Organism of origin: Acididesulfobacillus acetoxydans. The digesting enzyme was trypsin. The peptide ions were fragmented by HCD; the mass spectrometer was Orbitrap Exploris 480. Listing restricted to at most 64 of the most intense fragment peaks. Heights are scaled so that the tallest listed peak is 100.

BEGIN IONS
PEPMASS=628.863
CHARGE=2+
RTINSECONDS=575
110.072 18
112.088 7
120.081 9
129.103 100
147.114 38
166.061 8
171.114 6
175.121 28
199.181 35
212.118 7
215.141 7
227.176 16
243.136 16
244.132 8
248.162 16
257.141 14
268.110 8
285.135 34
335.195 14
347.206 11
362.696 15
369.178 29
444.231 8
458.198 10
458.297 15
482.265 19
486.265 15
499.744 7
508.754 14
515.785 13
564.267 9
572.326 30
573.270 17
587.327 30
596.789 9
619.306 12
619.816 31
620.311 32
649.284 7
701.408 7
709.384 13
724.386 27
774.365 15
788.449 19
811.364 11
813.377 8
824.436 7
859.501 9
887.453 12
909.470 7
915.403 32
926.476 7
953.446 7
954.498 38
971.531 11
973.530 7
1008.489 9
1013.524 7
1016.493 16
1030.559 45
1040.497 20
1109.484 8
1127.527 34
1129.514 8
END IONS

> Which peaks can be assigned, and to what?
m/z 147.114: y1
m/z 248.162: y2
m/z 458.297: y4
m/z 701.408: y6
m/z 788.449: y7
m/z 859.501: y8
m/z 973.530: y9
m/z 1030.559: y10
m/z 515.785: y10^2
m/z 572.326: y11^2
m/z 227.176: b2
m/z 129.103: y1-H2O
m/z 1013.524: y10-NH3
m/z 199.181: a2

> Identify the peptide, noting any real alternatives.
ILGNASDKPLTK [0.90]
Apparently also in the isolation window: KSSEDAGVFSTK, 2+, precursor 628.31. Ions: y3 335.195, y4 482.265, b8 774.365, y10 1040.497, y11 1127.527